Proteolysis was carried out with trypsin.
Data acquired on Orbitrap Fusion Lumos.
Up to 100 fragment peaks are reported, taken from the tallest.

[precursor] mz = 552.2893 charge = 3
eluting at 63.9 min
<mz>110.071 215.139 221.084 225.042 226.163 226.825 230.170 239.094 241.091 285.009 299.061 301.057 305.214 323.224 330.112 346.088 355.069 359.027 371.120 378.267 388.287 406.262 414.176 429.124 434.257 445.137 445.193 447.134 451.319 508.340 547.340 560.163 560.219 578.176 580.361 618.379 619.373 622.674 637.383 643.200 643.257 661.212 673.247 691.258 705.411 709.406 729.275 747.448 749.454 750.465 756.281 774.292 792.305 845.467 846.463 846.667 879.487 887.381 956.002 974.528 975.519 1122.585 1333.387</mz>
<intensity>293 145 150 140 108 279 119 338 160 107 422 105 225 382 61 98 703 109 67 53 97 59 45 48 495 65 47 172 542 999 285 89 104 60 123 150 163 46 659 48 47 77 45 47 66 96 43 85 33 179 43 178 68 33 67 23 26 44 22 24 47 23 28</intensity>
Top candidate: LTDDDMTIIEGK(+304.21) (firm)
Modifications: a TMTpro tag on K12 | Calculated mass: 1653.8456 Da | Precursor mass error: +0.3 ppm | Cleavages seen: 9 of 11 | Precursor neutral mass: 1653.846 Da | Order taken from the database: L1-T2
Ion assignments: b2 (215.14), y1++ (226.16), intact tag (305.21), int DDD (346.09), b4 (445.19), int TDDD (447.13), y1 (451.32), y2 (508.34), b5 (560.22), y3-H2O (619.37), y3 (637.38), b6-H2O (673.25), b6 (691.26), y4 (750.47), b7-H2O (774.29), b7 (792.31), b8-H2O (887.38)